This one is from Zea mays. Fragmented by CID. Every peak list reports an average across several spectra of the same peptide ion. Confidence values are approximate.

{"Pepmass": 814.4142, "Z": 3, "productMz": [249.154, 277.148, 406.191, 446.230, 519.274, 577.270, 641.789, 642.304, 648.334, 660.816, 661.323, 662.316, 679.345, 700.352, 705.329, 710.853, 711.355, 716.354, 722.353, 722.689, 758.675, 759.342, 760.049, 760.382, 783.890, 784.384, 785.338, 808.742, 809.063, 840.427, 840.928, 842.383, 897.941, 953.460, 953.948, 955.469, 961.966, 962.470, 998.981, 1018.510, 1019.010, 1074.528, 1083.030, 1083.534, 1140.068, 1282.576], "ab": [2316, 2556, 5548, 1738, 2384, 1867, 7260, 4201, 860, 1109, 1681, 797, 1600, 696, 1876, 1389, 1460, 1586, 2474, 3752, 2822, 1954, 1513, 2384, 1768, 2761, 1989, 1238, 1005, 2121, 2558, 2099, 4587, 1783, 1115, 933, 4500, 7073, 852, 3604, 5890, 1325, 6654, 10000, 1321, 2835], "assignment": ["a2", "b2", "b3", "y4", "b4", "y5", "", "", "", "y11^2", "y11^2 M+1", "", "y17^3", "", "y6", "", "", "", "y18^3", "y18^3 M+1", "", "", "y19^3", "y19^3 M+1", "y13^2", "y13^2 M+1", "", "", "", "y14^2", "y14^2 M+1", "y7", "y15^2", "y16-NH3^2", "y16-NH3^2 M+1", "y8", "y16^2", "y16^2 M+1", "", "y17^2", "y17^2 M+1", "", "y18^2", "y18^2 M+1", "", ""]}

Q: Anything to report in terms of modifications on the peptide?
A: Negative.

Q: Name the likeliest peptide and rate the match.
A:
  YLELQDLFVHEVLHQMPSSR - 99%